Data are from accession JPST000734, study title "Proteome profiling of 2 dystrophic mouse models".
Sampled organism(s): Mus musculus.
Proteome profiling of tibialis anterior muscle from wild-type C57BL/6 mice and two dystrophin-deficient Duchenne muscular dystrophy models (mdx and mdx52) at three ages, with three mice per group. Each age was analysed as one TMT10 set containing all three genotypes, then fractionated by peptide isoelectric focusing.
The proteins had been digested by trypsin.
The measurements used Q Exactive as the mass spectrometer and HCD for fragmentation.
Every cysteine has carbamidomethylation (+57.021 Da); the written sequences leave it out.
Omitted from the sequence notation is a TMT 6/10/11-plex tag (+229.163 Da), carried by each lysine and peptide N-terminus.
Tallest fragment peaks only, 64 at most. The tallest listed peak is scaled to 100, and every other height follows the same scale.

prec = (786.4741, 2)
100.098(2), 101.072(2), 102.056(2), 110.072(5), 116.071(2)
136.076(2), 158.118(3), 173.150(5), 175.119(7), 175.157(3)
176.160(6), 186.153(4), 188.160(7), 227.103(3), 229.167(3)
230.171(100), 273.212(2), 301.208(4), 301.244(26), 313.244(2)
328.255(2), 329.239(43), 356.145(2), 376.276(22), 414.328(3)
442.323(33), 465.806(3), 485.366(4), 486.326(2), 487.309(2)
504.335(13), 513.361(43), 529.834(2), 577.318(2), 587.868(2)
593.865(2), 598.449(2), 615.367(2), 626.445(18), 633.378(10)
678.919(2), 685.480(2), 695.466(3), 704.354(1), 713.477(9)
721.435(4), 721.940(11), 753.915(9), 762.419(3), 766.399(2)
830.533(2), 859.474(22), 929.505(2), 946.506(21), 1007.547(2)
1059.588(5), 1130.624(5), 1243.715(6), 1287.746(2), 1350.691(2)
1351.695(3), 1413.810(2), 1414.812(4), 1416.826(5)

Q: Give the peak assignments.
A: imm Q at 101.07, imm E at 102.06, int PE at 227.10, tag ion at 230.17, a_1 at 301.24, b_1 at 329.24, int PEE at 356.15, y_1 at 376.28, a_2 at 414.33, b_2 at 442.32, a_3 at 485.37, y_2-H2O at 486.33, y_2-NH3 at 487.31, y_2 at 504.34, b_3 at 513.36, a_4 at 598.45, y_3-H2O at 615.37, b_4 at 626.45, y_3 at 633.38, a_5 at 685.48, b_5-H2O at 695.47, b_5 at 713.48, y_4 at 762.42, y_5 at 859.47, y_6 at 946.51, y_7 at 1059.59, y_8 at 1130.62, y_9 at 1243.72

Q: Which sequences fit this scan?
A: VLAISPEEQK (confidence 99%)

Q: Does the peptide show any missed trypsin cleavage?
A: It has none.

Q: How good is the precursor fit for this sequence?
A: From the calculated m/z, 786.4741, an error of 0.0 ppm follows.

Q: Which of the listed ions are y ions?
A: y1, y2, y3, y4, y5, y6, y7, y8 and y9.